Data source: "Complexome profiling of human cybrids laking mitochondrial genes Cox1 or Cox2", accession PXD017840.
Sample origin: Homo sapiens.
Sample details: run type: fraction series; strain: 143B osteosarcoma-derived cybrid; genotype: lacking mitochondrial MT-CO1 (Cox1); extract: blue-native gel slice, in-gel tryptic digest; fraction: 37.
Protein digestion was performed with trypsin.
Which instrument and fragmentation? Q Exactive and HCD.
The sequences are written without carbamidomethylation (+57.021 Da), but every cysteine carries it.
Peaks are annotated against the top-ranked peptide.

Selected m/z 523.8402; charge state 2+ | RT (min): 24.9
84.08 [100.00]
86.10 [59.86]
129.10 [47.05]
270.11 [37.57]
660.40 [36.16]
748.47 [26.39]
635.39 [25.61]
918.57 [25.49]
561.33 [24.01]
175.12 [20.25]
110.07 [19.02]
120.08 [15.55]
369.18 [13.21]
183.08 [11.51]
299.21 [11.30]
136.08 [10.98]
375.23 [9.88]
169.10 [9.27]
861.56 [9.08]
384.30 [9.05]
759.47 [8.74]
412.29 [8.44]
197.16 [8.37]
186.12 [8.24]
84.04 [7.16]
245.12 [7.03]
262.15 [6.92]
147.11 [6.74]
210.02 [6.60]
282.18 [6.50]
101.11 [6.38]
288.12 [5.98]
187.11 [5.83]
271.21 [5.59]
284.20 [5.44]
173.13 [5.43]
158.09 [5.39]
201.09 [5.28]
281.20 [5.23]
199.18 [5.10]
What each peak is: {"175.12": "y1 +R", "262.15": "y2 +S", "375.23": "y3 +I", "635.39": "y5 +LF", "748.47": "y6 +I", "861.56": "y7 +I", "918.57": "y8 +G", "186.12": "b2 +KG", "299.21": "b3 +I", "412.29": "b4 +I", "158.09": "y1-NH3", "245.12": "y2-NH3", "169.10": "b2-NH3", "281.20": "b3-H2O", "282.18": "b3-NH3", "101.11": "a1", "271.21": "a3", "384.30": "a4", "284.20": "internal GII", "84.08": "immonium K-NH3", "86.10": "immonium L/I", "120.08": "immonium F"}
What it could be: {"KGIILFISR": "99%"}
Modifications: none
Chemical formula: C50H87N13O11
Cleavages seen: 7 of 8
Protein match: Small ribosomal subunit protein uS2m (MRPS2, Q9Y399)
Protein positions: 139-147
Measured neutral mass: 1045.666 Da